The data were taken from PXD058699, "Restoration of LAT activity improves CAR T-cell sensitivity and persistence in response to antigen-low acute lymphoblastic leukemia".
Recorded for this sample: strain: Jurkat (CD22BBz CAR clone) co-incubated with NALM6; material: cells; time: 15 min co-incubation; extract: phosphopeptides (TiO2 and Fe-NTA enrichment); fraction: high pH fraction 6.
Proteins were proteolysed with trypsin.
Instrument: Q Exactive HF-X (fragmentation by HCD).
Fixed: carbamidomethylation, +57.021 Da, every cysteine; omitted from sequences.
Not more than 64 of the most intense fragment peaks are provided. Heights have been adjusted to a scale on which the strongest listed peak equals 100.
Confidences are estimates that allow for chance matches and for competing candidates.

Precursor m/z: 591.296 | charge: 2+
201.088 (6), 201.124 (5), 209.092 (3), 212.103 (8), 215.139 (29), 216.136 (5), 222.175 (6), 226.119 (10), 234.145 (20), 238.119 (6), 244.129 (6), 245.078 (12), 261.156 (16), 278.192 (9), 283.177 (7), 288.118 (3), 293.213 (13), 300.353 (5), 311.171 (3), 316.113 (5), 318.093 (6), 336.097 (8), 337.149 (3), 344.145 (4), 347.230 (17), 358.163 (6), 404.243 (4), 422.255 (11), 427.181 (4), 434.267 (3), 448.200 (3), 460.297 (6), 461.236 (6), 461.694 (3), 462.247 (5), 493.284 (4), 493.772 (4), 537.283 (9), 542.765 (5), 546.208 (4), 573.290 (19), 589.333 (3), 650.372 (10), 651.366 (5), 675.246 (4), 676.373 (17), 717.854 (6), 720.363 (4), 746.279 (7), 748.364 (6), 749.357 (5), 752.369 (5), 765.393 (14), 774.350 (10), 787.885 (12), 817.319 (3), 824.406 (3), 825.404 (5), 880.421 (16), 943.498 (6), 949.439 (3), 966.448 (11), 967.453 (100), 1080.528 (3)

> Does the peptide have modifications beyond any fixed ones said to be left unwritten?
Reportable modification: yes; a SILAC label on K11.

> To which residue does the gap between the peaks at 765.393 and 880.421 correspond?
Gap 115.028: aspartate (D), residue mass 115.027.

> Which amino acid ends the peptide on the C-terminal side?
Lysine, K.

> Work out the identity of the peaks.
y2+ at 222.175, y3+ at 293.213, y4+ at 422.255, y5+ at 537.283, y6+ at 650.372, y7+ at 765.393, y8+ at 880.421, y9+ at 967.453, y10+ at 1080.528, b2+ at 215.139, y4-H2O+ at 404.243, y7-NH3+ at 748.364, y9-H2O+ at 949.439, internal DEA at 316.113, internal SDD at 318.093, internal DDL at 344.145, internal LDE at 358.163

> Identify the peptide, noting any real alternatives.
TLSDDLDEAAK[Label:2H(4)] 0.99

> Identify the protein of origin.
RNA cytidine acetyltransferase (NAT10, Q9H0A0), residues 932 to 942.

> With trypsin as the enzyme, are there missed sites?
Missed cleavages: none.